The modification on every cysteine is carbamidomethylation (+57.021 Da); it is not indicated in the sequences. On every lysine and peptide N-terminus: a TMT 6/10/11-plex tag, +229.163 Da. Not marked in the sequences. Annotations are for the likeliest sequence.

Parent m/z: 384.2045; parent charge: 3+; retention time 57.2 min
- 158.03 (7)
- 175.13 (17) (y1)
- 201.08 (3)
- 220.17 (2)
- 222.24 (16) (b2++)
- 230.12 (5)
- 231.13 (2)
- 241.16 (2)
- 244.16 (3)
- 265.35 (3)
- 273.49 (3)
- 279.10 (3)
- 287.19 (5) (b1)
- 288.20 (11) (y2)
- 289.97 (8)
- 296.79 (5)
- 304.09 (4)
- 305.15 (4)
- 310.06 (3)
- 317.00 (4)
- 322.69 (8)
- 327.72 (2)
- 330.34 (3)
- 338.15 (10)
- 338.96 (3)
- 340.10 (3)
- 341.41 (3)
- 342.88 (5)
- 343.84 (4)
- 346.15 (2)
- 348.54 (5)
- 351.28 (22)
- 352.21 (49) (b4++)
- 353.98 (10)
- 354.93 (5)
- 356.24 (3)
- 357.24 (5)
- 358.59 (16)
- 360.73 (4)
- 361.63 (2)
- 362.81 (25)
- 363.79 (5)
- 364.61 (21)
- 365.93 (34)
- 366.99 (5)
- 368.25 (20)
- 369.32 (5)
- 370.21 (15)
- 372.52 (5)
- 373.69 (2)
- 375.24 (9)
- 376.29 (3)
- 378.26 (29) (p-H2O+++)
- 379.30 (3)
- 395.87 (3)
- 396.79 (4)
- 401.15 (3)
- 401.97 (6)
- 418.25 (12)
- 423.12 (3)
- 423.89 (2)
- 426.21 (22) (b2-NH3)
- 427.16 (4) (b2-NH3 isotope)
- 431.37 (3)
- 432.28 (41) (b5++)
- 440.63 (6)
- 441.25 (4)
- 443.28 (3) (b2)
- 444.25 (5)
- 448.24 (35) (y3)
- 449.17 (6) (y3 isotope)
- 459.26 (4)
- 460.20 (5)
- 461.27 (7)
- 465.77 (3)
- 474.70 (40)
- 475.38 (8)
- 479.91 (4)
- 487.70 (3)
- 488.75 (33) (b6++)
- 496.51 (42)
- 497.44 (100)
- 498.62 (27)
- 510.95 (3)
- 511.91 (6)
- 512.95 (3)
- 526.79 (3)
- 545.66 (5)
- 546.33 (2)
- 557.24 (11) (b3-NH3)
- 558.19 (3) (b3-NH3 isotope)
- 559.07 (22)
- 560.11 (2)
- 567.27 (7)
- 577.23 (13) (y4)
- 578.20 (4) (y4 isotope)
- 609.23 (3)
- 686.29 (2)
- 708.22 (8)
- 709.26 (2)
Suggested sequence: GRMECIR
Match confidence: 99%
Modified residues: only the fixed ones | Elemental formula: C43[13C]4H84N15[15N]O13S2 | Monoisotopic mass: 1149.5950 Da | Bond coverage: 6 of 6 | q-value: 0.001

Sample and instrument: This one is from Rattus norvegicus. Experimental condition: strain: Han Wistar (RjHan:WI); time: 12 weeks on diet; diet: CDAA and CSAA animals mixed in one TMT plex. Cleavage enzyme: trypsin. Mass spectrometer: Orbitrap Fusion Lumos. Fragmentation method: CID. Expect fragment mass errors of up to 0.5 m/z.